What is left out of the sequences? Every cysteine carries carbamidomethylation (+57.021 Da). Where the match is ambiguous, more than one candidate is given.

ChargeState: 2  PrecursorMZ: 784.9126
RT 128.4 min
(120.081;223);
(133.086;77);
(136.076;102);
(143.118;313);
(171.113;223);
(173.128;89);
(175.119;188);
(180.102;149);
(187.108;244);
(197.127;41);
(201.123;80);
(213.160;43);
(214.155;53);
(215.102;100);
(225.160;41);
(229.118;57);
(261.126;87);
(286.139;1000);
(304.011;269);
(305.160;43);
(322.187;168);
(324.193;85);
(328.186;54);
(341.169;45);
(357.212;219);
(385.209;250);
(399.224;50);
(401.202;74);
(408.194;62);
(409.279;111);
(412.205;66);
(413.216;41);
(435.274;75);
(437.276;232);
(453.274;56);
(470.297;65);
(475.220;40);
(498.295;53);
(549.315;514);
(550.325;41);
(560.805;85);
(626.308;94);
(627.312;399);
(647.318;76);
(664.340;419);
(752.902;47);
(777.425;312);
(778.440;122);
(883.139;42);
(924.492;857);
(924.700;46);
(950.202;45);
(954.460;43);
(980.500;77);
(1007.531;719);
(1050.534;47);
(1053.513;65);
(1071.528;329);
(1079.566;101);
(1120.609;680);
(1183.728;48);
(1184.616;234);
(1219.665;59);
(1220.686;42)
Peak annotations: 175.119 y1; 322.187 y2; 435.274 y3; 549.315 y4; 664.340 y5; 777.425 y6; 924.492 y7; 1071.528 y8; 1184.616 y9; 171.113 b2; 286.139 b3; 385.209 b4; 498.295 b5; 305.160 y2-NH3; 647.318 y5-NH3; 1007.531 y8-CH4SO; 1053.513 y8-H2O; 1120.609 y9-CH4SO; 627.312 b6-H2O; 143.118 a2; 357.212 a4; 470.297 a5; 187.108 int. DV-CO; 201.123 int. LD-CO; 213.160 int. VL; 215.102 int. DV; 229.118 int. LD; 261.126 int. LM(ox); 328.186 int. LDV; 408.194 int. LM(ox)F; 475.220 int. DVLM(ox); 120.081 Imm-F
Putative IDs:
  GLDVLM(ox)FIDNIFR [99%]
Mods: oxidation on M6
Formula: C72H113N17O20S
Calculated mass: 1567.8069 Da
Precursor error: +2.4 ppm
Share of listed intensity explained: 76%
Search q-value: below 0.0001
From protein: ATP synthase subunit beta (atpD, A0AAI8QH18)
Protein positions: 238-250
Protein's organism: Helicobacter cinaedi
Neutral mass: 1567.811 Da
Residues whose order the peaks leave open: G1-L2

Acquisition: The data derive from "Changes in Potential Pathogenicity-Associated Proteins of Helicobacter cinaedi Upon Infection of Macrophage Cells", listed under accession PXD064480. Sample: Helicobacter cinaedi CCUG 18818 = ATCC BAA-847. Sample details: strain: ATCC BAA-847. The digest was prepared with trypsin. Instrument | Q Exactive HF.